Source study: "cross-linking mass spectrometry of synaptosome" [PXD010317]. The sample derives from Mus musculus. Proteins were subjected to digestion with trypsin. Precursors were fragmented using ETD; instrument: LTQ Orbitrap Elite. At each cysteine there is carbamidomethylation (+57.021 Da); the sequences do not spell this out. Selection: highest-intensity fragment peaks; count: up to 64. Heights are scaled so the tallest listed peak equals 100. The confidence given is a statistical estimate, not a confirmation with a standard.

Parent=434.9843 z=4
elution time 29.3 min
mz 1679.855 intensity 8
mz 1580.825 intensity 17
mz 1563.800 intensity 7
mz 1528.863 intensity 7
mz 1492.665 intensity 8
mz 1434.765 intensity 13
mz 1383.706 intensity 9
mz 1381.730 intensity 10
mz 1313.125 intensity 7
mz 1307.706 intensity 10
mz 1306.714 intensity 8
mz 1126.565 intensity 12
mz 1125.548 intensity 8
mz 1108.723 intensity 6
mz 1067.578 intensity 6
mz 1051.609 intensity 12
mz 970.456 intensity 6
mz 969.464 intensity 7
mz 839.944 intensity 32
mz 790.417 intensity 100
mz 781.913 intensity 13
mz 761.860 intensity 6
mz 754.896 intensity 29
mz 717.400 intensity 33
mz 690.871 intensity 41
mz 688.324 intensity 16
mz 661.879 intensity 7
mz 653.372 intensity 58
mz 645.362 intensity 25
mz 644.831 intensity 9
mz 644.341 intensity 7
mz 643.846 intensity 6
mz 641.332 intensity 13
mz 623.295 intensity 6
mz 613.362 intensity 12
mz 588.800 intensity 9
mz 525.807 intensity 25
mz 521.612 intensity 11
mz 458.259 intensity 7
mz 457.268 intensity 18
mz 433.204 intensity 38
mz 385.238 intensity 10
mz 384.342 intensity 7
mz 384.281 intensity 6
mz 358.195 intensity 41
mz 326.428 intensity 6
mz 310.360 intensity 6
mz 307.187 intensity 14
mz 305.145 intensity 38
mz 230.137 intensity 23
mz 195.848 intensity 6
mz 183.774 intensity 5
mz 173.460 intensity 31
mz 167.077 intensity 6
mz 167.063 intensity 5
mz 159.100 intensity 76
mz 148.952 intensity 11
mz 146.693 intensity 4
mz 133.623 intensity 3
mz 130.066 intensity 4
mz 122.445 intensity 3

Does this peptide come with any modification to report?
No.

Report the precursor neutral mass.
First m/z − 1.00728, then × 4: 1735.908 Da.

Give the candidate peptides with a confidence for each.
TGEQAPSSPPRRVQAR
ID confidence: 99%

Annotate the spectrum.
159.100: z1; 230.137: z2; 305.145: c3; 307.187: z5 2+; 358.195: z3; 385.238: z6 2+; 433.204: c4; 457.268: z4; 521.612: z14 3+; 525.807: z9 2+; 613.362: z5; 641.332: c12 2+; 653.372: z12 2+; 688.324: c7; 690.871: c13 2+; 717.400: z13 2+; 754.896: c14 2+; 781.913: z14 2+; 790.417: c15 2+; 969.464: c10; 1051.609: z9+H; 1125.548: c11

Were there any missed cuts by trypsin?
Yes, 2: after R11 and R12.

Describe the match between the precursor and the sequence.
By calculation the m/z is 434.9842, which means an error of +0.2 ppm.